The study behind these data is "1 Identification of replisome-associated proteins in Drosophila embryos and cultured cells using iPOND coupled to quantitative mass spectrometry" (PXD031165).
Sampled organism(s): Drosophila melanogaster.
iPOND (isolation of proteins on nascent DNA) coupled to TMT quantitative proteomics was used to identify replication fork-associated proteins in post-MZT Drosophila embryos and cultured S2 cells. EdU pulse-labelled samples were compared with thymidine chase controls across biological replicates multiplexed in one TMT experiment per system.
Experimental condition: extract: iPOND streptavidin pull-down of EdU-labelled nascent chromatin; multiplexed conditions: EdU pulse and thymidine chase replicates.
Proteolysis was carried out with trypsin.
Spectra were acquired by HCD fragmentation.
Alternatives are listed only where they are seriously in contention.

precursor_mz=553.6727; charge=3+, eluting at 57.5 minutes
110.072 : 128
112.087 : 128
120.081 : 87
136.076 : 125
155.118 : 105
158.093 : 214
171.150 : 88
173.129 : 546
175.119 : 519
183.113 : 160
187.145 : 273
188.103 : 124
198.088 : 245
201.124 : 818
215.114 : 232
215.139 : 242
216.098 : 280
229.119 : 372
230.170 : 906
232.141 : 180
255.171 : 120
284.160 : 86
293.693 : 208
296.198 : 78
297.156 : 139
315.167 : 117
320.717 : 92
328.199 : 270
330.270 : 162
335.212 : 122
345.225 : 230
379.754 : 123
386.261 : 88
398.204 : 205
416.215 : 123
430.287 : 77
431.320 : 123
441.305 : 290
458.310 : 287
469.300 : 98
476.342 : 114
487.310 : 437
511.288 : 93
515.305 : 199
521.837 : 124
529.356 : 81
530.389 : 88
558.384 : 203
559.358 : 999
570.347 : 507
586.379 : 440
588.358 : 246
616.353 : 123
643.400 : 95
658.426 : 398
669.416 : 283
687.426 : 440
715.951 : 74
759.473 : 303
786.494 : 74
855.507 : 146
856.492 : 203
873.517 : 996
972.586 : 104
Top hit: VEK[TMT6plex]TVNTVTILGR 0.99
Calculated monoisotopic mass: 1657.9930 Da; Intensity explained: 77%; From protein: Single-stranded DNA-binding protein, mitochondrial (mtSSB, P54622); Order taken from the database: V1-E2
Assignments: 112.087 = imm. R-NH3, 158.093 = y1-NH3, 175.119 = y1, 187.145 = int. TI-CO, 188.103 = int. NT-CO, 198.088 = int. NT-H2O, 201.124 = a2, 215.114 = y2-NH3, 215.139 = int. TI, 216.098 = int. NT, 229.119 = b2, 230.170 = cleaved tag, 232.141 = y2, 293.693 = b3++, 297.156 = int. TVN-H2O, 315.167 = int. TVN, 328.199 = y3-NH3, 335.212 = b4-H2O++, 345.225 = y3, 416.215 = int. TVNT, 458.310 = y4, 469.300 = int. EK[TMT6plex]-H2O, 487.310 = int. EK[TMT6plex], 558.384 = a3, 559.358 = y5, 570.347 = int. EK[TMT6plex]T-H2O, 586.379 = b3, 588.358 = int. EK[TMT6plex]T, 658.426 = y6, 669.416 = b4-H2O, 687.426 = b4, 715.951 = y11++, 759.473 = y7, 786.494 = b5, 855.507 = y8-H2O, 856.492 = y8-NH3, 873.517 = y8, 972.586 = y9